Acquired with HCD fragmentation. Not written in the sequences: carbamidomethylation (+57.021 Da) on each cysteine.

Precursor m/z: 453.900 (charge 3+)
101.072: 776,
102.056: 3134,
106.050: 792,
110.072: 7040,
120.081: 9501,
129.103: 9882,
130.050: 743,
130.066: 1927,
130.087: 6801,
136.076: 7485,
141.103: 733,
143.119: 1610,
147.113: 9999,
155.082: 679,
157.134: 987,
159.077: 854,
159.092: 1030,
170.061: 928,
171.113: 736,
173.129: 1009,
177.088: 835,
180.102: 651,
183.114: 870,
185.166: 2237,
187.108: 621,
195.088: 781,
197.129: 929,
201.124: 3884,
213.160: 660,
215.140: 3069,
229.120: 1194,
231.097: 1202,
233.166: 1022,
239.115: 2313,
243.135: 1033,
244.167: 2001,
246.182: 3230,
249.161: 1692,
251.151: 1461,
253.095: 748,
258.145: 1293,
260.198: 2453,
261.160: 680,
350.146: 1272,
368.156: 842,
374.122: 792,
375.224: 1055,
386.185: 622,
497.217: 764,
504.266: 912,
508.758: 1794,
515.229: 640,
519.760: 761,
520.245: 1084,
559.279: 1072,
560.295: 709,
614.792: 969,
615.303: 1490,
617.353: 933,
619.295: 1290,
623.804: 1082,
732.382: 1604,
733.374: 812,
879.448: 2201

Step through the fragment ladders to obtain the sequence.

The precursor appears at m/z 453.900 with charge 3+; its neutral mass is 1358.678 Da.

In the y series, reading runs from the C-terminus and begins at water plus a proton (19.018):
y1 147.113: +128.095 = K
y2 246.182: +99.069 = V
y3 375.224: +129.042 = E
y4 504.266: +129.042 = E
y5 619.295: +115.029 = D
y6 732.382: +113.087 = L/I
y7 879.448: +147.066 = F
How far from the last y ion to MH+? 480.24 = an unread stretch

Combined: [480.24 Da]FLDEEVK. These steps give only the mass of each gap. L = Leu or Ile.

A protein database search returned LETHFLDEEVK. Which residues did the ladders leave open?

- LETH: calculated 480.233, observed 480.24
The whole peptide comes to 1358.672 Da, against 1358.678 measured.

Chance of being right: 0.99
Labelled peaks: 147.113 is y1; 246.182 is y2; 375.224 is y3; 504.266 is y4; 619.295 is y5; 732.382 is y6; 879.448 is y7; 508.758 is y8++; 559.279 is y9++; 623.804 is y10++; 243.135 is b2; 129.103 is y1-H2O; 130.087 is y1-NH3; 614.792 is y10-H2O++; 215.140 is a2; 201.124 is int. LD-CO; 229.120 is int. LD; 231.097 is int. ET; 233.166 is int. FL-CO; 239.115 is int. TH; 261.160 is int. FL; 350.146 is int. ETH-H2O; 368.156 is int. ETH; 374.122 is int. DEE; 386.185 is int. THF; 515.229 is int. ETHF; 102.056 is E immonium; 110.072 is H immonium; 120.081 is F immonium